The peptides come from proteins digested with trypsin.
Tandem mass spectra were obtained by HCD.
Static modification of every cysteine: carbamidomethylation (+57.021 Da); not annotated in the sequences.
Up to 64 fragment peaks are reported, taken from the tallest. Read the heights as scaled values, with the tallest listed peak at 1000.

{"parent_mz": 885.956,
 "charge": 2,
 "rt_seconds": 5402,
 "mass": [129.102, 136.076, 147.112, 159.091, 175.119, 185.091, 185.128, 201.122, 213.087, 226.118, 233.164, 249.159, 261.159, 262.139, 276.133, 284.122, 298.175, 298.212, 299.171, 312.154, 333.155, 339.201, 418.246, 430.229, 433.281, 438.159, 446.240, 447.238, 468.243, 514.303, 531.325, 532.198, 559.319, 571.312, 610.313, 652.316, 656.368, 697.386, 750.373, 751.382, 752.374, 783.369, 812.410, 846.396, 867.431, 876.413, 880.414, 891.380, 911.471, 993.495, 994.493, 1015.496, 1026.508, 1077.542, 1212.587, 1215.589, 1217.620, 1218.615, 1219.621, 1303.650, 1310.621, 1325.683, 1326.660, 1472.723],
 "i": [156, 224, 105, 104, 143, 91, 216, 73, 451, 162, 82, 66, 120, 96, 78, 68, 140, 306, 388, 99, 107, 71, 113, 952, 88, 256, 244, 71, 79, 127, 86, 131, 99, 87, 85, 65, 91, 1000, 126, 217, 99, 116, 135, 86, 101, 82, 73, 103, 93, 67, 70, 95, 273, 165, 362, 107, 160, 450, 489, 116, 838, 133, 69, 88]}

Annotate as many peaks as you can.
147.112 (y1 +K) | 262.139 (y2 +D) | 430.229 (y4 +PA) | 697.386 (y7 +PGL) | 812.410 (y8 +D) | 911.471 (y9 +V) | 1026.508 (y10 +D) | 1212.587 (y11 +W) | 1325.683 (y12 +L) | 1472.723 (y13 +F) | 299.171 (b3 +LGQ) | 446.240 (b4 +F) | 559.319 (b5 +L) | 129.102 (y1-H2O) | 447.238 (y9-H2O^2) | 418.246 (a4) | 531.325 (a5) | 284.122 (PAD internal) | 312.154 (VDP internal) | 333.155 (GQF internal) | 339.201 (GLPA internal) | 159.091 (immonium W)

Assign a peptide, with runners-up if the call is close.
LGQFLWDVDPGLPADK [0.99]